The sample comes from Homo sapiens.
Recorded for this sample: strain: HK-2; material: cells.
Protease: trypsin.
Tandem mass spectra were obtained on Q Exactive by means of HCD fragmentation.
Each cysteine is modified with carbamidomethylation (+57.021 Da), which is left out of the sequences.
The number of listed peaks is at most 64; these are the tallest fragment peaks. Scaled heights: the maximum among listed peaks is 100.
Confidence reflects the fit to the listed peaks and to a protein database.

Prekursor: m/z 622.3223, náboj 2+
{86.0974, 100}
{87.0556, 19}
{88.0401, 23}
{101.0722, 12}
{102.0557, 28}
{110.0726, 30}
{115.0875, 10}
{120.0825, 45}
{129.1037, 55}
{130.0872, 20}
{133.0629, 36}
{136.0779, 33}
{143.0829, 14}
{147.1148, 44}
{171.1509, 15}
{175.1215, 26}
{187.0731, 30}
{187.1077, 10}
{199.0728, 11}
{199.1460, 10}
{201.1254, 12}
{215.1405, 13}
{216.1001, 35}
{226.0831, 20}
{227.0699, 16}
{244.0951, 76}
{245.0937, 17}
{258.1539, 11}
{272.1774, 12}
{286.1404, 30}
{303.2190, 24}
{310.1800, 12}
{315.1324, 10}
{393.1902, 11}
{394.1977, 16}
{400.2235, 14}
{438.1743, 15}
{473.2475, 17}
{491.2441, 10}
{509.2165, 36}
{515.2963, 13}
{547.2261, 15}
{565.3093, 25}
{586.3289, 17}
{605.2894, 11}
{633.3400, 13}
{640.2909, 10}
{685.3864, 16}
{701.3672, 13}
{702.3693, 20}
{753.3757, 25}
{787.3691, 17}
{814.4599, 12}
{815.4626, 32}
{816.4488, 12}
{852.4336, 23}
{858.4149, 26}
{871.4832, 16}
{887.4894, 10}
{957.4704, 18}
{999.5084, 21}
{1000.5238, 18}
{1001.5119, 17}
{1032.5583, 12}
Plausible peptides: {"NEESVVIYYK": 0.99}
Mods: none
Molecular formula: C57H86N12O19
Calculated mass: 1242.6132 Da
Precursor mass error: +13.5 ppm
Explained intensity: 41%
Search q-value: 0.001
Protein match: Exosome RNA helicase MTR4 (MTREX, P42285)
Measured neutral mass: 1242.630 Da
Peptide ends: one end was not made by the enzyme
Order not shown by the fragments: N1-E2, S4-V5
Assignments:
y1: 147.11
y2: 310.18
y3: 473.25
y4: 586.33
y5: 685.39
y7: 871.48
y8: 1000.52
b2: 244.10
y1-H2O: 129.10
y1-NH3: 130.09
b2-H2O: 226.08
b2-NH3: 227.07
b6-H2O: 640.29
b7-H2O: 753.38
a1: 87.06
a2: 216.10
imm. L/I: 86.10
imm. E: 102.06
imm. Y: 136.08